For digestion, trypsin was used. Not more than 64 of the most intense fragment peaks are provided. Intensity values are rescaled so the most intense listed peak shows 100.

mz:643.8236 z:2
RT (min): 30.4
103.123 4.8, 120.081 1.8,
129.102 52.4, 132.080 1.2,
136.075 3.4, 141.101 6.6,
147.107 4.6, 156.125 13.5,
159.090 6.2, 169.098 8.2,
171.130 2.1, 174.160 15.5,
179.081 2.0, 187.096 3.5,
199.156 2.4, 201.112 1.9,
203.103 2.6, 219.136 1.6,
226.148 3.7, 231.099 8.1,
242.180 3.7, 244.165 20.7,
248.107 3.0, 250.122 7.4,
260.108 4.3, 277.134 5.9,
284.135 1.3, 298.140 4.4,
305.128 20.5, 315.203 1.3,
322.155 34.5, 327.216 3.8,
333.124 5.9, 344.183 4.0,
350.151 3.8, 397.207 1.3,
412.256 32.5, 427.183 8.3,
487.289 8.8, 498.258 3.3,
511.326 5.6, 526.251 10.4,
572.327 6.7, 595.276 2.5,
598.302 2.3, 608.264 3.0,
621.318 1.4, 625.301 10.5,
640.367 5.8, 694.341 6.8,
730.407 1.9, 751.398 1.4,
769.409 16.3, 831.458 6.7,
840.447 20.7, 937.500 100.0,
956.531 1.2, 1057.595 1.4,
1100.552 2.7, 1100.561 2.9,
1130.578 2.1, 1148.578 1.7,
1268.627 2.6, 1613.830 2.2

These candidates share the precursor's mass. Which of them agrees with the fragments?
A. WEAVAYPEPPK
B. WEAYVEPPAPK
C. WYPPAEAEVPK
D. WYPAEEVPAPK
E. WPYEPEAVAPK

D, which is WYPAEEVPAPK. The b and y ions that match come to 2 for A, 4 for B, 5 for C, 10 for D and 5 for E.

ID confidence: high
Assignments:
  937.500 y9
  129.102 y1-H2O
  322.155 a2
  412.256 y4
  244.165 y2
  840.447 y8
  769.409 y7
  526.251 int(PAEEV)
  427.183 int(PAEE)
  169.098 int(PA)
  141.101 int(PA-CO)
  159.090 imm W
  640.367 y6
  511.326 y5
  298.140 int(PAE)
  350.151 b2
  136.075 imm Y
  1100.561 y10
  751.398 y7-H2O
  315.203 y3
  397.207 int(EVPA)